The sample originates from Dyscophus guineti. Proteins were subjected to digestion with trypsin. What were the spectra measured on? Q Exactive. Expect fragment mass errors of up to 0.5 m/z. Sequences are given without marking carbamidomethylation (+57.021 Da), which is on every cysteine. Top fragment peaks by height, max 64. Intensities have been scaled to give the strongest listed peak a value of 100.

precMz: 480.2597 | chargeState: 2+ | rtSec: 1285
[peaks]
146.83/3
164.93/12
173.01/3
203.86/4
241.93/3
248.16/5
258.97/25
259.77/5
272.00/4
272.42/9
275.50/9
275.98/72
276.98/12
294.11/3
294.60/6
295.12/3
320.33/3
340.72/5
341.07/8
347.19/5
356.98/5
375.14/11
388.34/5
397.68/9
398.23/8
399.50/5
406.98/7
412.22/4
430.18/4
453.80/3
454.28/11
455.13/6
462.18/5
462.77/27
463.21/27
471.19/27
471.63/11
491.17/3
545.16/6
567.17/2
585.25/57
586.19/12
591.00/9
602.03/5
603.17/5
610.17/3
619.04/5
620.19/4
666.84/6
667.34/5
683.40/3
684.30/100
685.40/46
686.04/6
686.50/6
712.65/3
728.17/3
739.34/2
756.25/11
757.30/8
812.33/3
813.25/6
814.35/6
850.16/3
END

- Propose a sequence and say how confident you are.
  FQVMLHGK, probability 0.99

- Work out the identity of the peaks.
  341.07 -> y3, 454.28 -> y4, 585.25 -> y5, 684.30 -> y6, 812.33 -> y7, 275.98 -> b2, 375.14 -> b3, 756.25 -> b6, 813.25 -> b7, 667.34 -> y6-17, 258.97 -> b2-17, 739.34 -> b6-17, 248.16 -> a2, 347.19 -> a3, 471.19 -> parent-18^2, 586.19 -> y5+i, 685.40 -> y6+i

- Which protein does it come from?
  PRIT domain-containing protein (A0AAU7BBB6), residues 373 to 380.